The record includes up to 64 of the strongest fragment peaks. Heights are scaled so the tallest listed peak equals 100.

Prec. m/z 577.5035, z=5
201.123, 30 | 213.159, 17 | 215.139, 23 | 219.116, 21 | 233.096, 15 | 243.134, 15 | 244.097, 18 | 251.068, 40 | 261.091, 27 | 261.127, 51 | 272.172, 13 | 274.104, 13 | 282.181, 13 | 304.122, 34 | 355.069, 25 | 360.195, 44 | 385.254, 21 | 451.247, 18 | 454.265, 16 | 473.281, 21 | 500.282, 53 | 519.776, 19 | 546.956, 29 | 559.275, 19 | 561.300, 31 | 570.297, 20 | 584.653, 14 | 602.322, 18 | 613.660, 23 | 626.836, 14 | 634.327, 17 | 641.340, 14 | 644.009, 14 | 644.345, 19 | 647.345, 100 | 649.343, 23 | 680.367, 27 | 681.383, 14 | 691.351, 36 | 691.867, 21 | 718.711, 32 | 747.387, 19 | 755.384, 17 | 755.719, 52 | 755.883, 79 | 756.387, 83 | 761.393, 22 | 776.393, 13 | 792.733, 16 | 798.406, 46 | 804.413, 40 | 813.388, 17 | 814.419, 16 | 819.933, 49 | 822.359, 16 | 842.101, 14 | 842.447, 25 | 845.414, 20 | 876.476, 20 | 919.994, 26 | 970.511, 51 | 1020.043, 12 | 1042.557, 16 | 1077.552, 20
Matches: {"IM(+15.99)VLEQDVTSLKEEITHLLNDRDR": 0.99}
Mods: oxidation on M2; Precursor error: +0.1 ppm; Matched intensity: 59%; Backbone bonds with an ion: 16 of 23; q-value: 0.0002; From protein: Uncharacterized protein (pdam_00001019, A0A3M6T656); Residues: 1638-1661; Order not fixed by the main ion series: I1-M2, L18-R24
What each peak is: 201.12: VT internal; 213.16: VL internal; 215.14: IT internal; 243.13: LE internal; 261.13: b2; 360.20: b3; 451.25: y7++; 473.28: b4; 519.78: y8++; 546.96: y13+++; 561.30: y9-H2O++; 570.30: y9++; 584.65: y14+++; 602.32: b5; 613.66: y15+++; 626.84: y10++; 647.35: y16+++; 680.37: y17+++; 691.35: y11++; 718.71: y18+++; 755.88: y12++; 756.39: y12++ 13C; 761.39: y19+++; 804.41: y20+++; 819.93: y13++; 842.10: y21+++; 845.41: b7; 876.48: y14++; 919.99: y15++; 970.51: y16++; 1020.04: y17++; 1077.55: y18++

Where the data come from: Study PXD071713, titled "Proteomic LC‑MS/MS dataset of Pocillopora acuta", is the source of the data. Species: Pocillopora acuta. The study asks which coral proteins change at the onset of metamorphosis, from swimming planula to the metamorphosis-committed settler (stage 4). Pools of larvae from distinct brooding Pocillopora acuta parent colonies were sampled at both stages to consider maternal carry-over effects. Experimental condition: material: whole larvae (pool of 10); time: stage 4 settler. Peptides were generated by digestion with trypsin. The fragmentation method was HCD, and the measurements were made on Q Exactive HF.